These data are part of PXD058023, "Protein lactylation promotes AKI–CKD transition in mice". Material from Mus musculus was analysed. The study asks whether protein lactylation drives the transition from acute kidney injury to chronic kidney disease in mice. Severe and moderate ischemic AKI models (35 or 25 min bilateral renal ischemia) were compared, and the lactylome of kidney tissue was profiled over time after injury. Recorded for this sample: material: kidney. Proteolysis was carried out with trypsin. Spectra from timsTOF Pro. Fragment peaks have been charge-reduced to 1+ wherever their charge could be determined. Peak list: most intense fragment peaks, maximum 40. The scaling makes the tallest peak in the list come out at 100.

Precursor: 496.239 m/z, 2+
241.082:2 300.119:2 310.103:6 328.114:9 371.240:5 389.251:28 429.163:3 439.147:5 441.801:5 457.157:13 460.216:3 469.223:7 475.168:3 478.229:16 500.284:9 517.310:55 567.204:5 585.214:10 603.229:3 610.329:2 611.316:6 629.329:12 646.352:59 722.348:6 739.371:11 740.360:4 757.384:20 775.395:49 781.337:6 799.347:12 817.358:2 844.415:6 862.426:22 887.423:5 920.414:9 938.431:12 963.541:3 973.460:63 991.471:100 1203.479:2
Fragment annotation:
389.25  y2
517.31  y3
646.35  y4
775.40  y5
862.43  y6
475.17  b4
603.23  b5
817.36  b6
371.24  y2-H2O
500.28  y3-NH3
629.33  y4-NH3
757.38  y5-H2O
844.42  y6-H2O
328.11  b3-H2O
457.16  b4-H2O
585.21  b5-H2O
799.35  b6-H2O
991.47  p
Best candidate: ESEEQK[+86.0368]R
How sure: 90%
Next best: -
Explained intensity: 69% | Bond coverage: 6 of 6 | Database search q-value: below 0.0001 | Protein match: Glutamate dehydrogenase 1, mitochondrial (Glud1, P26443) | Residues: 93-99